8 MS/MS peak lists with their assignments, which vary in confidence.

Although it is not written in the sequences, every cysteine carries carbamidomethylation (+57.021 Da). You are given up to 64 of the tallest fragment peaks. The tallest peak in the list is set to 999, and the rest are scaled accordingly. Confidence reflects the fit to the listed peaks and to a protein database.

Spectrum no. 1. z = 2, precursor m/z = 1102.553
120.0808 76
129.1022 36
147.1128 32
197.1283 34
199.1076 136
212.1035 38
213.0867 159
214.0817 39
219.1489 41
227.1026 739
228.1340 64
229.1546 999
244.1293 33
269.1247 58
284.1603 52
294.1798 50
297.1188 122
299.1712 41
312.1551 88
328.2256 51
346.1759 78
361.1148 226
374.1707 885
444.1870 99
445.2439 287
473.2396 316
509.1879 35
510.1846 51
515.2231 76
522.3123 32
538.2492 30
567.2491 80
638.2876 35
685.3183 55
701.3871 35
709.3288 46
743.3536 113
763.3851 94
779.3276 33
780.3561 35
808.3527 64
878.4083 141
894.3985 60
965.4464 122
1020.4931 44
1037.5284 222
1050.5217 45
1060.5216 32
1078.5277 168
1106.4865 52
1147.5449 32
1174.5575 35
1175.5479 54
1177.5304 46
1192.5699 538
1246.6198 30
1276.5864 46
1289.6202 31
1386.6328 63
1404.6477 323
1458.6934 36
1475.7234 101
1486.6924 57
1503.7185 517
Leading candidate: GGLAGGAAAHDSLNPDVPEFVPL (high, 99%)
Formula: C98H150N26O32; Theoretical neutral mass: 2203.0909 Da; Share of listed intensity explained: 73%; Backbone bonds with an ion: 12 of 22; Specificity: one end was not made by the enzyme
Identified fragments: {"Imm-F": 120.0808, "int(VP)": 197.1283, "int(PE-CO)": 199.1076, "int(NP)": 212.1035, "int(PD)": 213.0867, "int(PE)": 227.1026, "b3": 228.1340, "y2": 229.1546, "b4": 299.1712, "int(PDV)": 312.1551, "y3": 328.2256, "int(PEF)": 374.1707, "int(VPEF)": 473.2396, "int(PDVPE)": 538.2492, "int(PDVPEF)": 685.3183, "y6": 701.3871, "b17-H2O++": 743.3536, "b10": 763.3851, "b11": 878.4083, "b12": 965.4464, "b13-H2O": 1060.5216, "b13": 1078.5277, "b14-H2O": 1174.5575, "b14-NH3": 1175.5479, "b14": 1192.5699, "b15": 1289.6202, "b16-H2O": 1386.6328, "b16": 1404.6477, "a17": 1475.7234, "b17-NH3": 1486.6924, "b17": 1503.7185}

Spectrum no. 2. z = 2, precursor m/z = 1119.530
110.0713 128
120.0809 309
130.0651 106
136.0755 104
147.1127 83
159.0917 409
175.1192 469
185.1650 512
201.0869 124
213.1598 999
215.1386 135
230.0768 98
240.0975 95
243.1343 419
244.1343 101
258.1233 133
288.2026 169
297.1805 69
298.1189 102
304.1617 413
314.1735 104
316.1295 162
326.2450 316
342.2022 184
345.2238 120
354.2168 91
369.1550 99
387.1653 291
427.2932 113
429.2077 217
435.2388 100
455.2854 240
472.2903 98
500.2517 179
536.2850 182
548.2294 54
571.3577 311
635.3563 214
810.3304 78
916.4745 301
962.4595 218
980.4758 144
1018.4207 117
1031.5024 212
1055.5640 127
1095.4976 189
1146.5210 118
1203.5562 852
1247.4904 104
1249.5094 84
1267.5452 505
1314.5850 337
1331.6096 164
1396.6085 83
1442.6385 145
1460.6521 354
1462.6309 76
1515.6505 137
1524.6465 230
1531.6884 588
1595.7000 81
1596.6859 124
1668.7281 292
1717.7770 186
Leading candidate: LVLEWAEQGDDTEDVTM(ox)LR with an M+2 precursor (high, 99%)
Formula: C95H150N24O36S; Theoretical neutral mass: 2235.0365 Da; Share of listed intensity explained: 65%; Backbone bonds with an ion: 13 of 18
Identified fragments: {"Imm-W": 159.0917, "y1": 175.1192, "a2": 185.1650, "b2": 213.1598, "y2": 288.2026, "b3": 326.2450, "int(VLE)": 342.2022, "int(EWA-H2O)": 369.1550, "int(EWA)": 387.1653, "a4": 427.2932, "y3": 435.2388, "b4": 455.2854, "y4-CH4SO": 472.2903, "int(LEWA)": 500.2517, "y4": 536.2850, "y5-CH4SO": 571.3577, "y5": 635.3563, "y8-CH4SO": 916.4745, "y8-H2O": 962.4595, "y8": 980.4758, "y9-CH4SO": 1031.5024, "y9": 1095.4976, "y10-CH4SO": 1146.5210, "y11-CH4SO": 1203.5562, "y11": 1267.5452, "y12-CH4SO": 1331.6096, "y13-CH4SO": 1460.6521, "y13": 1524.6465, "y14-CH4SO": 1531.6884, "y14": 1595.7000, "y15-CH4SO": 1717.7770}

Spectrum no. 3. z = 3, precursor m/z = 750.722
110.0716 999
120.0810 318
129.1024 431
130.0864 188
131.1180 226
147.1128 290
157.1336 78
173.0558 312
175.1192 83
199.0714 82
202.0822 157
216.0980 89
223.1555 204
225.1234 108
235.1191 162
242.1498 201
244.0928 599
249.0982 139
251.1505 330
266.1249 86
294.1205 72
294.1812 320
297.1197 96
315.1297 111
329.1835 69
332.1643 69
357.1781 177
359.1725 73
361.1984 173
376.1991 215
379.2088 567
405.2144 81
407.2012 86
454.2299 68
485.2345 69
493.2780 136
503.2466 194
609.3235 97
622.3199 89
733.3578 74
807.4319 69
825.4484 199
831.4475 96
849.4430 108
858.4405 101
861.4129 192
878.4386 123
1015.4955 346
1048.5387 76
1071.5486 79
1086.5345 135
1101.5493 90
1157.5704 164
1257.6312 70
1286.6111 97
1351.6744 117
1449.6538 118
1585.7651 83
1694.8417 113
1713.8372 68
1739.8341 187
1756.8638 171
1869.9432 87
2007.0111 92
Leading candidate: IQHLQQTLEAAHQQEAQFK with an M+2 precursor (high, 99%)
Formula: C98H154N30O31; Theoretical neutral mass: 2247.1396 Da; Share of listed intensity explained: 58%; Backbone bonds with an ion: 12 of 18
Identified fragments: {"Imm-H": 110.0716, "Imm-F": 120.0810, "y1-H2O": 129.1024, "y1-NH3": 130.0864, "y1": 147.1128, "int(HL-CO)": 223.1555, "b2-NH3": 225.1234, "b2": 242.1498, "int(HL)": 251.1505, "int(QH)": 266.1249, "y2": 294.1812, "b3-H2O": 361.1984, "b3": 379.2088, "y3-NH3": 405.2144, "y4": 493.2780, "y5": 622.3199, "y6-NH3": 733.3578, "b7-H2O": 831.4475, "y7-NH3": 861.4129, "y7": 878.4386, "y8": 1015.4955, "y9": 1086.5345, "y10": 1157.5704, "y11": 1286.6111, "y15-NH3": 1739.8341, "y15": 1756.8638, "y16": 1869.9432, "y17": 2007.0111}

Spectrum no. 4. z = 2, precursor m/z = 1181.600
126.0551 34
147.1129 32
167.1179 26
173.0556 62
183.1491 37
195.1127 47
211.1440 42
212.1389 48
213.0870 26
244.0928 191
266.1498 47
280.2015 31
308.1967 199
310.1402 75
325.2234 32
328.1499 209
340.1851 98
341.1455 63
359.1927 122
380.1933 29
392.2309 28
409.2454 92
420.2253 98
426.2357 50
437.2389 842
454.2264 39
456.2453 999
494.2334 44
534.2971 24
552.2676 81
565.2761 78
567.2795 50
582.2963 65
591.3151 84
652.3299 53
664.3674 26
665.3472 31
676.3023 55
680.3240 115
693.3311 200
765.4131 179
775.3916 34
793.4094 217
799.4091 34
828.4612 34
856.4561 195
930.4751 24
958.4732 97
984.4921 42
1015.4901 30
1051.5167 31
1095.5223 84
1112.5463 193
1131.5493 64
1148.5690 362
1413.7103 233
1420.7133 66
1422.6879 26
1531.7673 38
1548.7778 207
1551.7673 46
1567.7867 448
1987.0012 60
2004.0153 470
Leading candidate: DGALPPLEPGPPAPPANNAQPPDK with an M+2 precursor (high, 99%)
Formula: C105H162N28O34; Theoretical neutral mass: 2359.1808 Da; Share of listed intensity explained: 70%; Backbone bonds with an ion: 12 of 23
Identified fragments: {"y1": 147.1129, "int(PP-CO)": 167.1179, "b2": 173.0556, "int(LP-CO)": 183.1491, "int(PP)": 195.1127, "int(LP)": 211.1440, "int(PD)": 213.0870, "b3": 244.0928, "int(PPA)": 266.1498, "int(LPP)": 308.1967, "int(PPD)": 310.1402, "int(PLE)": 340.1851, "y3": 359.1927, "int(PPAN)": 380.1933, "int(PGPPA)": 420.2253, "a5": 426.2357, "int(PPLE)": 437.2389, "b5": 454.2264, "y4": 456.2453, "int(PPANN)": 494.2334, "int(PPANNA)": 565.2761, "y5-NH3": 567.2795, "int(PPLEPG)": 591.3151, "b7": 664.3674, "a8": 765.4131, "b8-H2O": 775.3916, "b8": 793.4094, "y10": 1051.5167, "y11-NH3": 1131.5493, "y11": 1148.5690, "y14": 1413.7103, "y16": 1567.7867, "y20-NH3": 1987.0012, "y20": 2004.0153}

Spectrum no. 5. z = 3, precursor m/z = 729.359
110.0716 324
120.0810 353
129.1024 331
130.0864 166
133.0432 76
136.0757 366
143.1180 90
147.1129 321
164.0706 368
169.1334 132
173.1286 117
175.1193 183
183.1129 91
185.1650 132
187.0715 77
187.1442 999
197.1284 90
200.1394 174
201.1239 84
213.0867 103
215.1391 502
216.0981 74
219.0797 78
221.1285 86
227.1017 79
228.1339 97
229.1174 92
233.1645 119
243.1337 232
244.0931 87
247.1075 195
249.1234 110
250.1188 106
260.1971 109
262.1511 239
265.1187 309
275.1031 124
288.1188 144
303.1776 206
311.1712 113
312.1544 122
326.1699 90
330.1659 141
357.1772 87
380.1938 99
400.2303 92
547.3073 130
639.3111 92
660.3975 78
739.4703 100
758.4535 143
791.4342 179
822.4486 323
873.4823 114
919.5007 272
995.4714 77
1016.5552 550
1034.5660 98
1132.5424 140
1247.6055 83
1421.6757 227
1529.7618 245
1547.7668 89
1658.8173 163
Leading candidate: TLGETFISSCDVDQEVVRK with an M+3 precursor (medium, 80%)
Identified fragments: {"Imm-F": 120.0810, "y1-H2O": 129.1024, "y1-NH3": 130.0864, "Imm-C(cam)": 133.0432, "y1": 147.1129, "a2": 187.1442, "b2-H2O": 197.1284, "b2": 215.1391, "int(GET)": 288.1188, "int(QEV)": 357.1772, "y6": 758.4535, "y7": 873.4823, "y10": 1247.6055, "y12": 1421.6757}

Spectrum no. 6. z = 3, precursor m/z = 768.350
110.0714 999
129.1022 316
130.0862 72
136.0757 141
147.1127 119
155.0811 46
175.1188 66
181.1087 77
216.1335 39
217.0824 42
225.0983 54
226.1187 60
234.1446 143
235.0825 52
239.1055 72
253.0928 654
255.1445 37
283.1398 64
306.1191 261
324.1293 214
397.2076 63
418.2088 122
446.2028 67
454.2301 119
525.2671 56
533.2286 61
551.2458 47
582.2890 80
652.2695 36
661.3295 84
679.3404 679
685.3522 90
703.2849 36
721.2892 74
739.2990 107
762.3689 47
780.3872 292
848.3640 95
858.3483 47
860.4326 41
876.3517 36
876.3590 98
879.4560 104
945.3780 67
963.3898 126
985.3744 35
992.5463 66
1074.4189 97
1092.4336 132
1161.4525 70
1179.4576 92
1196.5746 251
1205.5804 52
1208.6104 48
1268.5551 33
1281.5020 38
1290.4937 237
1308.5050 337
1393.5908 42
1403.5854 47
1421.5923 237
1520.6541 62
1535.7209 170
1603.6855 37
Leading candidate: HDAPSGSSHSESELVTPGAGYSK with an M+3 precursor (fairly high, 90%)
Formula: C96H146N28O38; Theoretical neutral mass: 2299.0353 Da; Share of listed intensity explained: 84%; Backbone bonds with an ion: 18 of 22
Identified fragments: {"Imm-H": 110.0714, "y1-H2O": 129.1022, "y1-NH3": 130.0862, "Imm-Y": 136.0757, "y1": 147.1127, "int(PG)": 155.0811, "y2-H2O": 216.1335, "int(SE)": 217.0824, "a2": 225.0983, "int(PGA)": 226.1187, "y2": 234.1446, "b2-H2O": 235.0825, "b2": 253.0928, "int(PGAG)": 283.1398, "b3-H2O": 306.1191, "b3": 324.1293, "y3": 397.2076, "int(PGAGY)": 446.2028, "y4": 454.2301, "y5": 525.2671, "y6": 582.2890, "b7": 652.2695, "y7-H2O": 661.3295, "y7": 679.3404, "b8-H2O": 721.2892, "b8": 739.2990, "y8": 780.3872, "a9": 848.3640, "b9-H2O": 858.3483, "b9": 876.3590, "y9": 879.4560, "b10-H2O": 945.3780, "b10": 963.3898, "y10": 992.5463, "b11-H2O": 1074.4189, "b11": 1092.4336, "b12-H2O": 1161.4525, "b12": 1179.4576, "y12": 1208.6104, "b13-H2O": 1290.4937, "b13": 1308.5050, "a14": 1393.5908, "b14-H2O": 1403.5854, "b14": 1421.5923, "b15": 1520.6541, "b16-H2O": 1603.6855}

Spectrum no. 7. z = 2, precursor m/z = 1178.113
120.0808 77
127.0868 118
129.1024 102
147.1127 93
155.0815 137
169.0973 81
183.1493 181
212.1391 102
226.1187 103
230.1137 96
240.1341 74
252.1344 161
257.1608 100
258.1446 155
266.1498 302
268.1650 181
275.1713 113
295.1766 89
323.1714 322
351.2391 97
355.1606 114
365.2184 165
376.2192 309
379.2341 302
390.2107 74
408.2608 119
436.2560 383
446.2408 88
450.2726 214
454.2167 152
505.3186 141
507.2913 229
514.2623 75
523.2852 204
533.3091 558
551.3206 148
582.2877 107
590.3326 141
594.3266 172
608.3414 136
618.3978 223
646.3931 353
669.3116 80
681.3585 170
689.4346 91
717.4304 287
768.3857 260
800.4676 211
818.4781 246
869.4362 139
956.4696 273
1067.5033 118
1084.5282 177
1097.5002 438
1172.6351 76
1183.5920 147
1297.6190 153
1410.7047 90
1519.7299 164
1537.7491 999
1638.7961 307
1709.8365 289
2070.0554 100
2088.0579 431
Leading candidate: PLGPPALATPQEVQSTSSAFTQK (fairly high, 95%)
Formula: C104H167N27O35; Theoretical neutral mass: 2354.2118 Da; Share of listed intensity explained: 78%; Backbone bonds with an ion: 17 of 22
Identified fragments: {"Imm-F": 120.0808, "int(GP-CO)": 127.0868, "y1-H2O": 129.1024, "y1": 147.1127, "int(GP)": 155.0815, "int(PA)": 169.0973, "a2": 183.1493, "int(PQ)": 226.1187, "int(TQ)": 230.1137, "int(GPP)": 252.1344, "y2-H2O": 257.1608, "y2-NH3": 258.1446, "int(PPA)": 266.1498, "b3": 268.1650, "y2": 275.1713, "int(GPPA)": 323.1714, "int(PQE)": 355.1606, "b4": 365.2184, "y3": 376.2192, "int(PPAL)": 379.2341, "int(PPALA)": 450.2726, "y4": 523.2852, "b6": 533.3091, "int(PPALAT)": 551.3206, "int(PQEVQ)": 582.2877, "y5": 594.3266, "a7": 618.3978, "b7": 646.3931, "y6": 681.3585, "a8": 689.4346, "b8": 717.4304, "y7": 768.3857, "b9-H2O": 800.4676, "b9": 818.4781, "y8": 869.4362, "y9": 956.4696, "y10-NH3": 1067.5033, "y10": 1084.5282, "b12": 1172.6351, "y11": 1183.5920, "y14-H2O": 1519.7299, "y14": 1537.7491, "y15": 1638.7961, "y16": 1709.8365, "y20-H2O": 2070.0554, "y20": 2088.0579}

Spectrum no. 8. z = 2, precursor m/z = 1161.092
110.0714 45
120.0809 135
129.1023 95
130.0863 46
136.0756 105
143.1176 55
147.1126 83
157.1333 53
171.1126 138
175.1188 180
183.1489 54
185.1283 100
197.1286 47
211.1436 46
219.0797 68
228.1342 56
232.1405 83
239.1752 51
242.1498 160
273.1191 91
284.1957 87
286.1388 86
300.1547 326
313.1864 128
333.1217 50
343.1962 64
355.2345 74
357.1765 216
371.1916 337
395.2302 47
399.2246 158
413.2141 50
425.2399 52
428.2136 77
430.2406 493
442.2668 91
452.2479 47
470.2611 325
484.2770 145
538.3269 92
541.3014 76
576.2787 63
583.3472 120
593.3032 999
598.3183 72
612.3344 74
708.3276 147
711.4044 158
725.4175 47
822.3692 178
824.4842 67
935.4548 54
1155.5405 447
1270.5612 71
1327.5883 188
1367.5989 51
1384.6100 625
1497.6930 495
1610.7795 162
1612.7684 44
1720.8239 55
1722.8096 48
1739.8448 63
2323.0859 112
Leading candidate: VALDAIQILGGN(deam)GYINDYPTGR (high, 99%)
Formula: C103H161N27O34; Theoretical neutral mass: 2320.1699 Da; Share of listed intensity explained: 77%; Backbone bonds with an ion: 18 of 21
Identified fragments: {"Imm-Y": 136.0756, "a2": 143.1176, "int(AL-CO)": 157.1333, "b2": 171.1126, "y1": 175.1188, "int(AL)": 185.1283, "int(IN)": 228.1342, "y2": 232.1405, "int(IQ)": 242.1498, "b3": 284.1957, "int(ALD)": 300.1547, "int(AIQ)": 313.1864, "int(IQI)": 355.2345, "int(ALDA)": 371.1916, "b4": 399.2246, "y4-NH3": 413.2141, "int(DAIQ)": 428.2136, "y4": 430.2406, "a5": 442.2668, "b5-H2O": 452.2479, "b5": 470.2611, "y5-NH3": 576.2787, "b6": 583.3472, "y5": 593.3032, "y6": 708.3276, "b7": 711.4044, "y7": 822.3692, "b8": 824.4842, "y8": 935.4548, "y10": 1155.5405, "y11": 1270.5612, "y12": 1327.5883, "y13-NH3": 1367.5989, "y13": 1384.6100, "y14": 1497.6930, "y15": 1610.7795, "y16-H2O": 1720.8239}

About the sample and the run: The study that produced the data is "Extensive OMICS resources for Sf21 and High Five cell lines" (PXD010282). Species in the dataset: Spodoptera frugiperda and Trichoplusia ni. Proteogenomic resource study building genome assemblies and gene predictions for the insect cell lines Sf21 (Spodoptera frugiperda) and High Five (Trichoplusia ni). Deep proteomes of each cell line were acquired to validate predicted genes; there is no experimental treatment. Proteolysis was carried out with trypsin. Peaks come from MaxQuant's processed lists, in which most multiply charged fragments are given as 1+.